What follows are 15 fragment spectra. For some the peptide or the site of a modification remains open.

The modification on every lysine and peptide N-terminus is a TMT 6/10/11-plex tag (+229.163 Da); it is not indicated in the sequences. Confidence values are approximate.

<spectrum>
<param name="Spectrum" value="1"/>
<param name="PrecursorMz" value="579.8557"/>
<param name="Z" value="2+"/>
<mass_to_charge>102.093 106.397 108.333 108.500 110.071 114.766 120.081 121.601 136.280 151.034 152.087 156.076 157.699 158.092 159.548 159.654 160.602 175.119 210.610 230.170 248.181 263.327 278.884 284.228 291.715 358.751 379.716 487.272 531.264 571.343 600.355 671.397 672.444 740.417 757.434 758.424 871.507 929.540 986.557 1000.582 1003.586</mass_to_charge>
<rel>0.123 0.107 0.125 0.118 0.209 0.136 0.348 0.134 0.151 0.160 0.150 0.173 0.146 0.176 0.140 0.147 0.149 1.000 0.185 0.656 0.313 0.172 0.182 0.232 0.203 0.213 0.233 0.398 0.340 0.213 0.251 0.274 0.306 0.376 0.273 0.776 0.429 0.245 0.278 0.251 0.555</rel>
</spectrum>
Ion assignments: y(1) +R at 175.119, y(6) at 672.444, b(2) +QE at 487.272, b(3) +L at 600.355, b(4) +A at 671.397, b(5) +S at 758.424, b(6) +L at 871.507, y(1)-NH3 at 158.092, b(5)-H2O at 740.417, p-NH3^2 at 571.343, tag ion at 230.170
Ranking:
  QELASLLR [80%]

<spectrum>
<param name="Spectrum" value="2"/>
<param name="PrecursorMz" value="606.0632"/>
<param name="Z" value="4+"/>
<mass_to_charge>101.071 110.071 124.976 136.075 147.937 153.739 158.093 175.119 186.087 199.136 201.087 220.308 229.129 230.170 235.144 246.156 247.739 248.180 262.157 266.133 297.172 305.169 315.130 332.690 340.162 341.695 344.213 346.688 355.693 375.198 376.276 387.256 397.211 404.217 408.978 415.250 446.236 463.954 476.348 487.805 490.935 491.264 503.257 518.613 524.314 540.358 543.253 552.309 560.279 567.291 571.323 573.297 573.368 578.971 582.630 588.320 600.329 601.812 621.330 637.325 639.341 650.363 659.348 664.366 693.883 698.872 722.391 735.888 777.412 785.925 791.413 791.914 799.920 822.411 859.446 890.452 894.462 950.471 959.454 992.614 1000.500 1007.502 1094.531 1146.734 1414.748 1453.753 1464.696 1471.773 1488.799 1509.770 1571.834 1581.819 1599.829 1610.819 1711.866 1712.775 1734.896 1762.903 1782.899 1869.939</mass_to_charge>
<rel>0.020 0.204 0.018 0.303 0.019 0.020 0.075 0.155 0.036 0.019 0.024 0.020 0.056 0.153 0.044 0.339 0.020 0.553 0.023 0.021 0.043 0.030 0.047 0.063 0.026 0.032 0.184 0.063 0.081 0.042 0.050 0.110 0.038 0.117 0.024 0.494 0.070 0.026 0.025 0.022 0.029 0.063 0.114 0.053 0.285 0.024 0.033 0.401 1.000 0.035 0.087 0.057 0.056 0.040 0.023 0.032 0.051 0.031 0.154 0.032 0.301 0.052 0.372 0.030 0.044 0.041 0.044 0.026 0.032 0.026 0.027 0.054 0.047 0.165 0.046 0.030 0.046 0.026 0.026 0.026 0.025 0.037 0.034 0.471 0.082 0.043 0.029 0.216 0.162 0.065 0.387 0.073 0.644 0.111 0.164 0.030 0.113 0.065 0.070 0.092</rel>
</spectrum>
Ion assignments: no assignments
Ranking: no reliable match

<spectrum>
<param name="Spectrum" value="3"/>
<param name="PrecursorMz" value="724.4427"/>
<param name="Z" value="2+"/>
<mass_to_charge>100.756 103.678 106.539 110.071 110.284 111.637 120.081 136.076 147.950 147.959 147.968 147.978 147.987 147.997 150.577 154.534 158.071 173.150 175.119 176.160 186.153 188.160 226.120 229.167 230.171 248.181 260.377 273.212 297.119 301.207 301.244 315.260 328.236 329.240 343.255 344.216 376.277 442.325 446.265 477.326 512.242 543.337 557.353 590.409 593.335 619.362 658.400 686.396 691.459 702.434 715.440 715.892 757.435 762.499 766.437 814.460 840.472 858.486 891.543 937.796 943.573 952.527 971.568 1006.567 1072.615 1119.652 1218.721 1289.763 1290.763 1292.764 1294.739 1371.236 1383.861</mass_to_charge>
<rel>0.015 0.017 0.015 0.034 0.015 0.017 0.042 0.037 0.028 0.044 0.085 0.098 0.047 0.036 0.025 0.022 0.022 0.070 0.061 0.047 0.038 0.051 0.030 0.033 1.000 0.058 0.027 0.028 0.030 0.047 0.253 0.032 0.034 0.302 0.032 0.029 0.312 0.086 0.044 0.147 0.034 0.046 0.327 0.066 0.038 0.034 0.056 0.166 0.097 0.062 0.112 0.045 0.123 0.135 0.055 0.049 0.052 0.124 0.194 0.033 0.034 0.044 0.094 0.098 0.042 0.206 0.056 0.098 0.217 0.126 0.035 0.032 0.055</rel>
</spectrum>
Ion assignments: y(1) +K at 376.277, y(2) +T at 477.326, y(3) +L at 590.409, y(4) +T at 691.459, b(1) +A at 301.207, b(4) +RYH at 757.435, b(5) +T at 858.486, b(6) +L at 971.568, b(7) +T at 1072.615, b(5)-H2O at 840.472, a(1) at 273.212, a(6) at 943.573, p-H2O^2 at 715.440, H immonium at 110.071, Y immonium at 136.076, tag ion at 230.171
Ranking:
  ARYHTLTK [70%]

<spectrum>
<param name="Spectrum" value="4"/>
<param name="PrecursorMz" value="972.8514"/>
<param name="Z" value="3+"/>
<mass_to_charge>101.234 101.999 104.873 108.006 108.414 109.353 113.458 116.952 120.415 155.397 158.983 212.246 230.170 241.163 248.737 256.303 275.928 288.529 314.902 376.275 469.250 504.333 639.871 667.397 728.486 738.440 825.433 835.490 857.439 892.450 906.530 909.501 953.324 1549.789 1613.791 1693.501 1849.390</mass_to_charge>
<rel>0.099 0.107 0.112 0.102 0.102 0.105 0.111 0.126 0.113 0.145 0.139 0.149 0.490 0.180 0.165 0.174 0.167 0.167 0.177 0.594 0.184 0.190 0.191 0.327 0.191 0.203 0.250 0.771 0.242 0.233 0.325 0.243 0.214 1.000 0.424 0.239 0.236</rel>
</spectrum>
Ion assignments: y(1) +K at 376.275, y(2) +Q at 504.333, y(3) +Y at 667.397, y(4) +A at 738.440, y(5) +P at 835.490, y(6) +A at 906.530, b(10) at 1613.791, b(12)^2 +VA at 892.450, b(10)-CH4SO at 1549.789, tag ion at 230.170
Ranking:
  M(ox)DKNASTFEDVAQVAPAYQK [90%]
Bonds covered: 8 of 19
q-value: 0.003

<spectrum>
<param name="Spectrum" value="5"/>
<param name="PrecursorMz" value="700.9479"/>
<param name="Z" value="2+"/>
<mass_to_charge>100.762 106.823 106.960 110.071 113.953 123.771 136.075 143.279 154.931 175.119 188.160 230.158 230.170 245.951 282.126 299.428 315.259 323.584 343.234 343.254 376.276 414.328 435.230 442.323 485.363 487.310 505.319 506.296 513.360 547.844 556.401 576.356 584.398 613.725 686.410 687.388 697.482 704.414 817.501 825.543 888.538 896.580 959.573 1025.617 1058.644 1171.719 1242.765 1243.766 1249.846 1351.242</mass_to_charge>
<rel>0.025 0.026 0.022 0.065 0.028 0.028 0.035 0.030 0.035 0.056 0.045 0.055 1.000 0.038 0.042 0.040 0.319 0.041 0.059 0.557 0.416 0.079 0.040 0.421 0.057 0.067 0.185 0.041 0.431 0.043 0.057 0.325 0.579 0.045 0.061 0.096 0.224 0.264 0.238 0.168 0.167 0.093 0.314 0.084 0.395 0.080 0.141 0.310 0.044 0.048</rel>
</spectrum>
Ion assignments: no assignments
Ranking: no reliable match

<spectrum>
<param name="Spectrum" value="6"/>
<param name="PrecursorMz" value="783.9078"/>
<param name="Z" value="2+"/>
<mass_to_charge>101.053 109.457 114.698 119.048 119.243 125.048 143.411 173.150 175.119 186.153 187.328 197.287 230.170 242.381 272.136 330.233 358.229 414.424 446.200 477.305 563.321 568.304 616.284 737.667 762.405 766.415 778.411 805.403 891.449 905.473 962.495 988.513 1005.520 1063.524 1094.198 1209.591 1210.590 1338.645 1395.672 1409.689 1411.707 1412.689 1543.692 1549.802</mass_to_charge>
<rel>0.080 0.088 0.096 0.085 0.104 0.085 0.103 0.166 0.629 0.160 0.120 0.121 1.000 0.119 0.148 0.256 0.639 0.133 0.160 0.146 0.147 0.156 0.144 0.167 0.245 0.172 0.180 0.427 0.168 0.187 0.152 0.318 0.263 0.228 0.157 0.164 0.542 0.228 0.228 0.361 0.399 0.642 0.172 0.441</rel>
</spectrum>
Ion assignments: y(1) +R at 175.119, y(7) at 762.405, y(8) +E at 891.449, y(11) +FGN at 1209.591, b(1) +Q at 358.229, b(5) at 805.403, b(7) +VT at 1005.520, y(2)-NH3 at 272.136, y(4)-NH3 at 446.200, a(1) at 330.233, a(2) at 477.305, tag ion at 230.170
Ranking:
  QFGNEVTVSSNR [80%]

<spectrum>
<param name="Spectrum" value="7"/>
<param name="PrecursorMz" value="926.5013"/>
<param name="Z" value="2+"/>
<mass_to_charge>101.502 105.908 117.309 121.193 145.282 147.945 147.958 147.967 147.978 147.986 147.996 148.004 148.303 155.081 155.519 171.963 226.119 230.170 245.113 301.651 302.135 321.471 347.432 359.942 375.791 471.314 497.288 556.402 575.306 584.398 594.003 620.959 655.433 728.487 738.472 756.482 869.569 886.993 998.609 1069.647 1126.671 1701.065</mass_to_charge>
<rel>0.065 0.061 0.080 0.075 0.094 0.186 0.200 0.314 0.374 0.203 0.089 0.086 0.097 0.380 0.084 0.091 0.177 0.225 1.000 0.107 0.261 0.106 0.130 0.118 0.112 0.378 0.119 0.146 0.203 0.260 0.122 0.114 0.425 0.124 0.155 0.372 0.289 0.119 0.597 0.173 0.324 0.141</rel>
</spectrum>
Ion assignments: y(2) +PE at 245.113, y(3) +G at 302.135, b(2) +LQ at 471.314, b(3) +L at 584.398, b(4) +A at 655.433, b(5) +T at 756.482, b(6) +L at 869.569, b(7) +E at 998.609, b(8) +A at 1069.647, b(9) +G at 1126.671, b(5)-H2O at 738.472, a(3) at 556.402, a(5) at 728.487, GP internal at 155.081, AGP internal at 226.119, tag ion at 230.170
Ranking:
  LQLATLEAGPGAAGAGPE [98%]
Bonds covered: 10 of 17
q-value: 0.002
From protein: Transmembrane protein 238 (TMEM238, A0A8C0LTJ6)
Organism: Canis lupus

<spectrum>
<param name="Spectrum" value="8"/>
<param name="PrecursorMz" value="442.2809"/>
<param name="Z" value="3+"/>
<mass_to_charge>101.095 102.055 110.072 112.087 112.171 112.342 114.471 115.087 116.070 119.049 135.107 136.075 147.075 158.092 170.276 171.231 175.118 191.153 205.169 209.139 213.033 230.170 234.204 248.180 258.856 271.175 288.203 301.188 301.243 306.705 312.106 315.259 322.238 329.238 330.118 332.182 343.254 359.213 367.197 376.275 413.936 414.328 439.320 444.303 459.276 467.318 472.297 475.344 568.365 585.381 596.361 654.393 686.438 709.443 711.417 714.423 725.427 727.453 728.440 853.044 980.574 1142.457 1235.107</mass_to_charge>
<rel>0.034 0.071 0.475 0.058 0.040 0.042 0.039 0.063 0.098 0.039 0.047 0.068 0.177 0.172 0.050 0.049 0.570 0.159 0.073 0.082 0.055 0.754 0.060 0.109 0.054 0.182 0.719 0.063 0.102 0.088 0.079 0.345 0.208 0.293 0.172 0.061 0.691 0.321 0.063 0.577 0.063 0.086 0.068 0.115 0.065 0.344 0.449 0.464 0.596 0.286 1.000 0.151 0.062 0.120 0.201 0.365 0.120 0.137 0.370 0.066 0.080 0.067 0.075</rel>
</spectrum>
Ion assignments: no assignments
Ranking: unidentified

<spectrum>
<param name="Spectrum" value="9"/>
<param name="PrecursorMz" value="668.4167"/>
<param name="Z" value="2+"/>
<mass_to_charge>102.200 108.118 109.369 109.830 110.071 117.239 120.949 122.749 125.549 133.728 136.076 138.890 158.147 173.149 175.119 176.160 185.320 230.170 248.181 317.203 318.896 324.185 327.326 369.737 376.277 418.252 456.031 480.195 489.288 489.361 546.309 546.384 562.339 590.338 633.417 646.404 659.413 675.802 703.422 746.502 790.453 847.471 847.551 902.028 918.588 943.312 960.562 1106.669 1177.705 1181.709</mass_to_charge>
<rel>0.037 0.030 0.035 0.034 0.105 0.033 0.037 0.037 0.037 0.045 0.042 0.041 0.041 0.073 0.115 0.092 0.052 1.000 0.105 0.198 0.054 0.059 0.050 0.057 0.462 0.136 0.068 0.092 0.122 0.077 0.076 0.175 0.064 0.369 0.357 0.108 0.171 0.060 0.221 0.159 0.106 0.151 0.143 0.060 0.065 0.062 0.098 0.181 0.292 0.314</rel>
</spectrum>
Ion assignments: y(1) +K at 376.277, y(2) +L at 489.361, y(3) +G at 546.384, y(4) +S at 633.417, y(5) +I at 746.502, y(6) +T at 847.551, y(7) +A at 918.588, b(1) +S at 317.203, b(2) +T at 418.252, b(3) +A at 489.288, b(4) +T at 590.338, b(5) +I at 703.422, b(6) +S at 790.453, b(7) +G at 847.471, b(8) +L at 960.562, a(4) at 562.339, p-H2O^2 at 659.413, tag ion at 230.170
Ranking:
  STATISGLK [90%]
Bonds covered: 8 of 8

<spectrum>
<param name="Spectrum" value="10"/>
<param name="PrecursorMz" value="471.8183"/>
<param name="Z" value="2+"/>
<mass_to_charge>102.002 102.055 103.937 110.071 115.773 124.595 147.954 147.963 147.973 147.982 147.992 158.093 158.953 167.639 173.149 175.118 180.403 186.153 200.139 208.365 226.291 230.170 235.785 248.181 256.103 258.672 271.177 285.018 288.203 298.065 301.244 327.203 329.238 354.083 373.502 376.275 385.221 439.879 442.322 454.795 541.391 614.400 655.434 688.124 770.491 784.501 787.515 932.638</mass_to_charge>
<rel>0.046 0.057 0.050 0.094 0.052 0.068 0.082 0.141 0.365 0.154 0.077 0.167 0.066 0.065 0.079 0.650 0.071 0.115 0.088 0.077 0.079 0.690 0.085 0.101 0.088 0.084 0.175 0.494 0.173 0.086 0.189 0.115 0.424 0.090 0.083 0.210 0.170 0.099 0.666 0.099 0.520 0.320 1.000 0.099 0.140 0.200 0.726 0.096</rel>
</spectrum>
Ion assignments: y(1) +R at 175.118, y(2) +L at 288.203, y(6) at 614.400, b(1) +V at 329.238, b(2) +L at 442.322, b(3) +V at 541.391, b(5) +GG at 655.434, y(1)-NH3 at 158.093, y(2)-NH3 at 271.177, y(4)-NH3 at 385.221, a(1) at 301.244, LVGG internal at 327.203, tag ion at 230.170
Ranking:
  VLVGGLR [50%]

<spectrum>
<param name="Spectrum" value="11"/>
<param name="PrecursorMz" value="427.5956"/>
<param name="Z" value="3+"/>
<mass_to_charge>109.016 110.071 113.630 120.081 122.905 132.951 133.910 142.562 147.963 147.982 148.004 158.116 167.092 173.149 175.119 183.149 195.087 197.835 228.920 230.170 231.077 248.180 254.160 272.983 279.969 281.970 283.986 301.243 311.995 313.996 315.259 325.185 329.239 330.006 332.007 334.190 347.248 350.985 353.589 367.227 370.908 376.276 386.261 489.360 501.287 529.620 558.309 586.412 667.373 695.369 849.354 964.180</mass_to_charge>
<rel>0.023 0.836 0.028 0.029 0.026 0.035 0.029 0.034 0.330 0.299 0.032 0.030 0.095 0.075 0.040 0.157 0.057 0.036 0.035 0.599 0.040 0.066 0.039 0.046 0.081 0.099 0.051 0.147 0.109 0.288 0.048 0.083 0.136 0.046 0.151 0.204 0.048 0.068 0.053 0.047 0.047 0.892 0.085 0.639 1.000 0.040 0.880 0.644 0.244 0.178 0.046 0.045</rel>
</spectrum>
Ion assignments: y(1) +K at 376.276, y(2) +L at 489.360, y(3) +P at 586.412, b(1) +V at 329.239, b(2) +G at 386.261, b(3) +D at 501.287, b(4) +G at 558.309, b(5) +H at 695.369, a(1) at 301.243, a(5) at 667.373, GH-CO internal at 167.092, GH internal at 195.087, H immonium at 110.071, tag ion at 230.170
Ranking:
  VGDGHPLK [98%]
Bonds covered: 7 of 7
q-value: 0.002

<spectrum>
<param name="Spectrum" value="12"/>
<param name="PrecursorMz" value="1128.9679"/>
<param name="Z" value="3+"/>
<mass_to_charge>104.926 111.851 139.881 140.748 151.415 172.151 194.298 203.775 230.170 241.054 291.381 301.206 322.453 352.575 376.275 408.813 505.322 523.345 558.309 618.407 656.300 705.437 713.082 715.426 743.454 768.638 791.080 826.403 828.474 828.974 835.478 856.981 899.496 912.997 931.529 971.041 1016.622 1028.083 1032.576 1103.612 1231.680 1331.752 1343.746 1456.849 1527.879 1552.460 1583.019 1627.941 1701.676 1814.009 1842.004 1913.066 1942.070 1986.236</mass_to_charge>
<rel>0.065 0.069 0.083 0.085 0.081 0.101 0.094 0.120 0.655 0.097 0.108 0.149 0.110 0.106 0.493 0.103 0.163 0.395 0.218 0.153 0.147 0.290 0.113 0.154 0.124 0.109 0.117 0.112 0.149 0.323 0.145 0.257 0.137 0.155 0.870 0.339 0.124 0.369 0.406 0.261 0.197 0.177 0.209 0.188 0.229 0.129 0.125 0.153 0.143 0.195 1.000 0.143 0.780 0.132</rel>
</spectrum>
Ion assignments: no assignments
Ranking: no confident match

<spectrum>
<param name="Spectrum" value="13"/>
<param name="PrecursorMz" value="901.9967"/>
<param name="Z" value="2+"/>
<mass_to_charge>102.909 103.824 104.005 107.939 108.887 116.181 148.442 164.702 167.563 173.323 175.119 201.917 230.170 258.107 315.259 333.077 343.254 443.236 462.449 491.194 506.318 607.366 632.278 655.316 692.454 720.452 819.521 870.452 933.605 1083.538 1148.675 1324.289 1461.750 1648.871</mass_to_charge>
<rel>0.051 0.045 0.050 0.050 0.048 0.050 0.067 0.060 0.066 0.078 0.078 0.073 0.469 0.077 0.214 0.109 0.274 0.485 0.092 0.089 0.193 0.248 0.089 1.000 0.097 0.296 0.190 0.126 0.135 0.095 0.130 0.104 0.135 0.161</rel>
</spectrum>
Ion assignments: no assignments
Ranking: not identified

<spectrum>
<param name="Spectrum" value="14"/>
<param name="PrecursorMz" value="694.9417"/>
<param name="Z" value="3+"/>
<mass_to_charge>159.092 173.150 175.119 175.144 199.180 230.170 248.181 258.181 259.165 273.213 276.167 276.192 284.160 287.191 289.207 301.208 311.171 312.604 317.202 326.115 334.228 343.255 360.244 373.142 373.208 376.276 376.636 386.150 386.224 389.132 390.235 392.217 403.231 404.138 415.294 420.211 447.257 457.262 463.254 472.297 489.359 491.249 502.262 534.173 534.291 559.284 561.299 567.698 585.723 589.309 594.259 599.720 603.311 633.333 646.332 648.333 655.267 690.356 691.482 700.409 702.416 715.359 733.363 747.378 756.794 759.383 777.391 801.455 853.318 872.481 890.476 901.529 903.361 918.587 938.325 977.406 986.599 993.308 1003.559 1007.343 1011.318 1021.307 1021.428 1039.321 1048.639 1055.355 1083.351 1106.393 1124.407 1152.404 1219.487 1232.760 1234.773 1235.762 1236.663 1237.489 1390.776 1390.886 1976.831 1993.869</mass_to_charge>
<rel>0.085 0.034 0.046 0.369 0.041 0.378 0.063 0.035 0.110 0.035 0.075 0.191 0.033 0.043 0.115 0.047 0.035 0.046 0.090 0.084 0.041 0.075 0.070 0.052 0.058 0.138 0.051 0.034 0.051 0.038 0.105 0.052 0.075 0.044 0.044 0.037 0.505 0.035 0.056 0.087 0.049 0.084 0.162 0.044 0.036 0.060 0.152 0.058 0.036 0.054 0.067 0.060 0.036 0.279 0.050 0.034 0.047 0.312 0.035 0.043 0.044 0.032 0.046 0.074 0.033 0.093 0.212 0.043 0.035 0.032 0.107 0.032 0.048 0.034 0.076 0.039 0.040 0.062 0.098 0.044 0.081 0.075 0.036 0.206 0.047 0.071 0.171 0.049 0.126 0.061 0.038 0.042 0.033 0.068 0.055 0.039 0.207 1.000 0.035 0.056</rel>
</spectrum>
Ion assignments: no assignments
Ranking: none found

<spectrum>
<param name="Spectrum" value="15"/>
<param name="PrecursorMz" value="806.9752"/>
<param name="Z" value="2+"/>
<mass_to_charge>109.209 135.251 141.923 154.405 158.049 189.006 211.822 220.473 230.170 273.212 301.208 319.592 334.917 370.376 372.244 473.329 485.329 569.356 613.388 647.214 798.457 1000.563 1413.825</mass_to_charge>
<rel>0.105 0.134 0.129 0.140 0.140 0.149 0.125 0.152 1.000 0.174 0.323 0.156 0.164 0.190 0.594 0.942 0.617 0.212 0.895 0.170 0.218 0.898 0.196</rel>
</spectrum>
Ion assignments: y(2) +PK at 473.329, y(7) at 1000.563, b(1) +A at 301.208, b(2) +A at 372.244, b(3) +L at 485.329, b(4) +Q at 613.388, a(1) at 273.212, p-NH3^2 at 798.457, tag ion at 230.170
Ranking:
  AALQPSTQNPK [85%]
Bonds covered: 5 of 10
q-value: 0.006
From protein: Chromatin assembly factor 1 subunit B (CHAF1B, A0A8C0PQN4)
Organism: Canis lupus

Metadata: The sample was prepared from Canis lupus familiaris. Time-resolved APEX2 proximity proteomics of ZO-1 in MDCK-II cells after a calcium switch, to follow how tight junction composition changes during belt assembly. Samples are compared with the calcium-depleted state (time zero) using TMT10plex labelling. APEX2 biotin-phenol labelling, SP3 digestion with trypsin, TMT10plex labelling, high-pH fractionation into 6 fractions, nanoLC on Orbitrap Fusion Lumos, data-dependent acquisition. Digestion enzyme: trypsin. Recorded on Orbitrap Fusion Lumos.